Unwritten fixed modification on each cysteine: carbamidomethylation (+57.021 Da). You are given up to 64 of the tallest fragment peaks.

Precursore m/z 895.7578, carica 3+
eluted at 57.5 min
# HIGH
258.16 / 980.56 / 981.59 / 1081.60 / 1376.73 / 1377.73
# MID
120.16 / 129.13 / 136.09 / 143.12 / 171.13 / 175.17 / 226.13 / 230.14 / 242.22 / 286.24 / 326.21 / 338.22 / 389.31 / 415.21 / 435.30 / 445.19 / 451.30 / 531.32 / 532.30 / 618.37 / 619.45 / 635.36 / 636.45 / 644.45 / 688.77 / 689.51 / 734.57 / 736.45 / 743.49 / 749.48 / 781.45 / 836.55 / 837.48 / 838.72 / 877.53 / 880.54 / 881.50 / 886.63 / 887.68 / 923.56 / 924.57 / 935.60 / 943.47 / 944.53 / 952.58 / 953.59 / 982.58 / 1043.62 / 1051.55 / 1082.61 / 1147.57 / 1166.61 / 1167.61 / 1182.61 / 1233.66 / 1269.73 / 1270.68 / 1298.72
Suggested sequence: AVAFTQYPQYSCSTTGSSINAIYR
Estimated probability: 99%
Other candidates: none close
Formula: C118H177N31O39S
Theoretical neutral mass: 2684.2541 Da
Intensity explained: 45%
Cleavages seen: 16 of 23
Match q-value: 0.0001
Order not shown by the fragments: A1-V2, T5-Q6, P8-C12, N20-A21
Annotation:
120.16  imm. F
136.09  imm. Y
143.12  a(2)
171.13  b(2)
175.17  y(1)
226.13  y(3)^2
242.22  b(3)
338.22  y(2)
389.31  b(4)
451.30  y(3)
618.37  b(6)
635.36  y(12)^2
636.45  y(5)
743.49  b(13)-H2O^2
749.48  y(6)
781.45  b(7)
836.55  y(7)
923.56  y(8)
924.57  y(8) isotope
980.56  y(9)
981.59  y(9) isotope
1081.60  y(10)
1182.61  y(11)
1269.73  y(12)
1270.68  y(12) isotope
1298.72  y(23)-H2O^2

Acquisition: The material is from Exaiptasia diaphana. Sample details: material: host tissue fraction (symbionts removed). The protease here was trypsin. Precursors were fragmented using HCD; instrument: Orbitrap Fusion Lumos. Fragment masses are of low resolution, good to about 0.5 m/z.